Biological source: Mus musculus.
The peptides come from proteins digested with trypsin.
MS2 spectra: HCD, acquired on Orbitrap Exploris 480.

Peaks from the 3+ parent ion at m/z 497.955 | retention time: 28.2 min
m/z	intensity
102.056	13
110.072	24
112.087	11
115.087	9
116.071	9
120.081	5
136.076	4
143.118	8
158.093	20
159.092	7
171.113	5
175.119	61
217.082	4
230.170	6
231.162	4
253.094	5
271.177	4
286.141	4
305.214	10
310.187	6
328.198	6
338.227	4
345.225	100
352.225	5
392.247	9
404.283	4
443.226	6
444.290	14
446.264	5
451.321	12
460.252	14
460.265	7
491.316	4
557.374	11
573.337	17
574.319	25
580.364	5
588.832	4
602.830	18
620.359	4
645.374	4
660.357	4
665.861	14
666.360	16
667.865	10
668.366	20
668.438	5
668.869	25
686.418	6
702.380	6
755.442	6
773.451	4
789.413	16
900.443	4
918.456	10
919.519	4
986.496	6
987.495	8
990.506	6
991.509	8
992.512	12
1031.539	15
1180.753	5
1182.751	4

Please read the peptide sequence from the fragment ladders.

Charge 3+ and m/z 497.955 put the neutral mass of the precursor at 1490.843 Da.

The y ladder begins at 19.018 (water plus a proton) and is read from the C-terminus:
y1 175.119: +156.101 = R
y3 345.225: +170.106 = a gap (could be A + V, or G + L/I, in either order)
y4 460.252: +115.027 = D
y5 573.337: +113.085 = L/I
y6 702.380: +129.043 = E
y7 789.413: +87.033 = S
y8 918.456: +129.043 = E
y9 1031.539: +113.083 = L/I
Difference between MH+ and the last y ion: 460.31 = R with the terminal +304.21

That gives [TMTpro]-RLESELD[170.106]R; these steps do not settle the rest. L = Leu or Ile.

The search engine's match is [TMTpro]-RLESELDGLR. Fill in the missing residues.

The gap of 170.106 is GL, calculated 170.106.
Calculated mass 1490.838 Da; observed 1490.843 Da.

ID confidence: 99%
Peak assignments: 102.056 imm(E), 112.087 imm(R-NH3), 143.118 internal GL-CO, 158.093 y1-NH3, 171.113 internal GL, 175.119 y1, 217.082 internal ES, 231.162 b1^2, 271.177 y2-NH3, 286.141 internal LDG, 305.214 tag ion, 328.198 y3-NH3, 345.225 y3, 352.225 b3^2, 443.226 y4-NH3, 460.252 y4, 460.265 b5^2, 557.374 b2-NH3, 573.337 y5, 574.319 b7^2, 602.830 b8^2, 686.418 b3-NH3, 702.380 y6, 773.451 b4-NH3, 789.413 y7, 900.443 y8-H2O, 918.456 y8, 919.519 b5, 1031.539 y9